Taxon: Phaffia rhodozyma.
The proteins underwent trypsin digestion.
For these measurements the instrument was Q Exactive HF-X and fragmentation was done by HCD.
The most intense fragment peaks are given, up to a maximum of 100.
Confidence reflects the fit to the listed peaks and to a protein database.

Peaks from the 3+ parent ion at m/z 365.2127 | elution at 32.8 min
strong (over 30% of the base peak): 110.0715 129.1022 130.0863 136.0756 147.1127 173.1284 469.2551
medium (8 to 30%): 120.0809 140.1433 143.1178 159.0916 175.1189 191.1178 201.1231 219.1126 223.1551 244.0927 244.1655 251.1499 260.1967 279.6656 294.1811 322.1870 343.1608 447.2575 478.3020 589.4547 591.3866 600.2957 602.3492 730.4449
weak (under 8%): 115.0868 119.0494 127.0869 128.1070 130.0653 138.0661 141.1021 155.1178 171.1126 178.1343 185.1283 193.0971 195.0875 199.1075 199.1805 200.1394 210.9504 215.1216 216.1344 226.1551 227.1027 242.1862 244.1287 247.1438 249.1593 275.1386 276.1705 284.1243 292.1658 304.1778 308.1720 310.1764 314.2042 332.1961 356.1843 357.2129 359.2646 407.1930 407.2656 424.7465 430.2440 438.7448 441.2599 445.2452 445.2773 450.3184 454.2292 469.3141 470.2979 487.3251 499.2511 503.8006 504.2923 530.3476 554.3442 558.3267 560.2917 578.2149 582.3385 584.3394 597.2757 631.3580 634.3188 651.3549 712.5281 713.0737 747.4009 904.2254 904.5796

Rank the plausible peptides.
SLYKDQVLK
Certainty: firm

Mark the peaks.
129.1022 y_1-H2O, 130.0863 y_1-NH3, 136.0756 immonium Y, 147.1127 y_1, 173.1284 a_2, 201.1231 b_2, 242.1862 y_2-H2O, 244.1655 y_4 2+, 260.1967 y_2, 343.1608 int(DQV), 357.2129 y_6-NH3 2+, 359.2646 y_3, 407.1930 int(YKD), 438.7448 y_7-NH3 2+, 447.2575 y_7 2+, 469.3141 y_4-H2O, 470.2979 y_4-NH3, 487.3251 y_4, 503.8006 y_8 2+, 584.3394 y_5-H2O, 602.3492 y_5, 730.4449 y_6

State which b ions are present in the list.
b2.